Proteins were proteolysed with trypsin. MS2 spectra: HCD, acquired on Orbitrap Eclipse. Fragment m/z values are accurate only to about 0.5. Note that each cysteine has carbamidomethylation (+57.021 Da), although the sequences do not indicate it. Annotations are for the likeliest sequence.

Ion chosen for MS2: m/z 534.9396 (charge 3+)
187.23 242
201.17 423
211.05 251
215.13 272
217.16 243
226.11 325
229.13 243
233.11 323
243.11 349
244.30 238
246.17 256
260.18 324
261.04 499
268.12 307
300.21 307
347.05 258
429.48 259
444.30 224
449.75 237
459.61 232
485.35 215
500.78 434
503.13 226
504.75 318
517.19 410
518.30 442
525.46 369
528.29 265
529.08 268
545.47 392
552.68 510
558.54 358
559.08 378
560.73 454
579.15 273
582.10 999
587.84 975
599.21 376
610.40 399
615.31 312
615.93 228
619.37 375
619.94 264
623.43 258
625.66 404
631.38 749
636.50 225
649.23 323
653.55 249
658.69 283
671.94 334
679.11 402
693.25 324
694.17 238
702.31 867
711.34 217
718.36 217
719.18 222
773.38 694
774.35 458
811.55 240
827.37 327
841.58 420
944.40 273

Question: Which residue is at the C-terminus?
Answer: Lysine, i.e. K.

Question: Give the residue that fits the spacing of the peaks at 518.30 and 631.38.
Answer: Gap 113.08: leucine or isoleucine (L/I), residue mass 113.08.

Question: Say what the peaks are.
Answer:
260.18,y2+
518.30,y4+
631.38,y5+
773.38,y7+
587.84,y11++
623.43,y12++
671.94,y13++
261.04,b2+
528.29,b5+
615.31,b6+
233.11,a2+
702.31,b7+ or y6+
529.08,precursor-H2O+++

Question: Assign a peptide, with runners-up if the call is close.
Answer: MEPAVSSQAAIEELK (very strong)

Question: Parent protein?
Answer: SH3 domain-containing kinase-binding protein 1 (Sh3kbp1, Q8R550), residues 643 to 657.

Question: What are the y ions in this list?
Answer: y2, y4, y5, y7, y11, y12 and y13.